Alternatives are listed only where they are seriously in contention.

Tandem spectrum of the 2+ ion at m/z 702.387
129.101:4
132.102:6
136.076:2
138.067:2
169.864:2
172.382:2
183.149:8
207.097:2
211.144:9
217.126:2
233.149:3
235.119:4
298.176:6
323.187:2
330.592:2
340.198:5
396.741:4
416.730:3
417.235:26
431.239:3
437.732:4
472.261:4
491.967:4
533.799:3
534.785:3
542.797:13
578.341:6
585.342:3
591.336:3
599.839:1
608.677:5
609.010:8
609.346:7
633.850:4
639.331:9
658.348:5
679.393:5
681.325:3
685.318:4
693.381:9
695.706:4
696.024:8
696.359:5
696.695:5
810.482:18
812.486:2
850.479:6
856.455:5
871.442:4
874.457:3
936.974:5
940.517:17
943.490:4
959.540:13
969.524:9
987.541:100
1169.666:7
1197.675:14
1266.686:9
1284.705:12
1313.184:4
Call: HPRSPTPTLPLST
Conf.: confident, 99%
Runners-up: none close
Modified residues: none
Elemental formula: C62H102N18O19
Cleavages seen: 7 of 12
Source protein: Proline-rich protein 11 (PRR11, Q96HE9)
Residues: 341-353
Species: Homo sapiens
Residues the ladder does not order: R3-T8
Peaks accounted for:
129.101:4 "none"
132.102:6 "none"
136.076:2 "none"
138.067:2 "none"
169.864:2 "none"
172.382:2 "none"
183.149:8 "int LP-CO"
207.097:2 "y(2)"
211.144:9 "int LP"
217.126:2 "none"
233.149:3 "none"
235.119:4 "b(2)"
298.176:6 "int PLS"
323.187:2 "none"
330.592:2 "none"
340.198:5 "none"
396.741:4 "none"
416.730:3 "none"
417.235:26 "y(4)"
431.239:3 "none"
437.732:4 "b(8)++"
472.261:4 "none"
491.967:4 "none"
533.799:3 "b(10)-H2O++"
534.785:3 "none"
542.797:13 "b(10)++"
578.341:6 "none"
585.342:3 "none"
591.336:3 "none"
599.839:1 "none"
608.677:5 "none"
609.010:8 "none"
609.346:7 "none"
633.850:4 "y(12)++"
639.331:9 "none"
658.348:5 "b(6)-H2O"
679.393:5 "none"
681.325:3 "none"
685.318:4 "none"
693.381:9 "precursor-H2O++"
695.706:4 "none"
696.024:8 "none"
696.359:5 "none"
696.695:5 "none"
810.482:18 "none"
812.486:2 "none"
850.479:6 "none"
856.455:5 "b(8)-H2O"
871.442:4 "none"
874.457:3 "b(8)"
936.974:5 "none"
940.517:17 "none"
943.490:4 "none"
959.540:13 "a(9)"
969.524:9 "b(9)-H2O"
987.541:100 "b(9)"
1169.666:7 "y(11)"
1197.675:14 "b(11)"
1266.686:9 "y(12)"
1284.705:12 "b(12)"
1313.184:4 "none"

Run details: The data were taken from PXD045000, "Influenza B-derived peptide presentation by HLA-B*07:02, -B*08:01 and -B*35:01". In terms of species, the sample is from Homo sapiens. Conditions of this sample: strain: C1R.B*07:02; material: B-lymphoblastoid cells; genotype: transfected with HLA-B*07:02; treatment: uninfected; extract: HLA class I peptides immunopurified with W6/32 antibody; fraction: pool 6. Enzyme: none (no digestion step). The peptides were measured on Q Exactive.